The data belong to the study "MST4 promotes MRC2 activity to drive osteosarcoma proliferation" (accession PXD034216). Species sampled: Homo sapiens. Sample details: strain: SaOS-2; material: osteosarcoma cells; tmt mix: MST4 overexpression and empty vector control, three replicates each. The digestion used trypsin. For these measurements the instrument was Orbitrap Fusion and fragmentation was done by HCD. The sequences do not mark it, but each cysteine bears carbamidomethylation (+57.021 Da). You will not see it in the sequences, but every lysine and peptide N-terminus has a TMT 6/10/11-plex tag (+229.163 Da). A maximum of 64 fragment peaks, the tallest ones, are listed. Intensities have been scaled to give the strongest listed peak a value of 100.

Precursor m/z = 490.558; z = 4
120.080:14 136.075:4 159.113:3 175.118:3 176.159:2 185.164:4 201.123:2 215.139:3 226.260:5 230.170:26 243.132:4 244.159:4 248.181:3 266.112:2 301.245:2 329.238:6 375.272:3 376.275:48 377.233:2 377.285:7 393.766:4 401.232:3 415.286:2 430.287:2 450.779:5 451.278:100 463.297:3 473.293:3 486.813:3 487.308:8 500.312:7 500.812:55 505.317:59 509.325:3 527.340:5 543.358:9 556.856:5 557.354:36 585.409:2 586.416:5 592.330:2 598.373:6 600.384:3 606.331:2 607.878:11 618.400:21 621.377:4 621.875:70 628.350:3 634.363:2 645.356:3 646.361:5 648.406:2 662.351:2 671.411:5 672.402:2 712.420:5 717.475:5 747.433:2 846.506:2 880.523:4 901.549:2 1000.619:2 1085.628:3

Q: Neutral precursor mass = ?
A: The m/z less the proton mass (1.00728), all multiplied by 4, is 1958.203 Da.

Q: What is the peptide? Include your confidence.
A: AKQDVIEVIEK
Est. probability: 99%
Could also be: none close

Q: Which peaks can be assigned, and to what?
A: 215.139 IE-CO internal | 230.170 intact tag | 243.132 IE internal | 244.159 y2-H2O++ | 376.275 y1 | 393.766 b3++ | 451.278 b4++ | 487.308 y2-H2O | 500.812 b5++ | 505.317 y2 | 557.354 b6++ | 618.400 y3 | 621.875 b7++ | 671.411 b8++ | 717.475 y4 | 846.506 y5 | 901.549 b4 | 1000.619 b5